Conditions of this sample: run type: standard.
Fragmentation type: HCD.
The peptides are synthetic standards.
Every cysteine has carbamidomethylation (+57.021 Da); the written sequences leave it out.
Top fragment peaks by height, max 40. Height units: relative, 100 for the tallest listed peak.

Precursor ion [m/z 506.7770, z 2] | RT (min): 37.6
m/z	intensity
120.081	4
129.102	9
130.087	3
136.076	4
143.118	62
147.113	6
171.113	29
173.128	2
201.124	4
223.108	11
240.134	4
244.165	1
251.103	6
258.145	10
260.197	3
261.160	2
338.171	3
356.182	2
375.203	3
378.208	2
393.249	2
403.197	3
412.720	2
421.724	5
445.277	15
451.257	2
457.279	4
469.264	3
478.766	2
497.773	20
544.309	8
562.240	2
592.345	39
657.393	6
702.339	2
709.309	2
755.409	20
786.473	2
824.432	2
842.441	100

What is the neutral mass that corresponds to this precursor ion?
The m/z less the proton mass (1.00728), all multiplied by 2, is 1011.539 Da.

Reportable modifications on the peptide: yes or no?
None to report.

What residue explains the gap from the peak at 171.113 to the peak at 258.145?
Spacing 87.032 -> serine (S), residue mass 87.032.

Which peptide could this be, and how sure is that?
1. GISYFGQLK	high

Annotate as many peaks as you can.
120.081 is imm. F, 129.102 is y1-H2O, 130.087 is y1-NH3, 136.076 is imm. Y, 143.118 is a2, 147.113 is y1, 171.113 is b2, 173.128 is internal-IS-CO, 201.124 is internal-IS, 223.108 is internal-SY-CO, 240.134 is b3-H2O, 251.103 is internal-SY, 258.145 is b3, 260.197 is y2, 378.208 is y6 2+, 403.197 is b4-H2O, 412.720 is y7-H2O 2+, 421.724 is y7 2+, 445.277 is y4, 469.264 is y8-H2O 2+, 497.773 is precursor-H2O 2+, 592.345 is y5, 755.409 is y6, 824.432 is y7-H2O, 842.441 is y7

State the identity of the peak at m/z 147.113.
m/z 147.113 corresponds to y1, i.e. the last residue (K), charge 1+.

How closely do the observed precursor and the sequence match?
Theory gives m/z 506.7767; the error is then +0.5 ppm.

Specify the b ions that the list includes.
b2 and b3.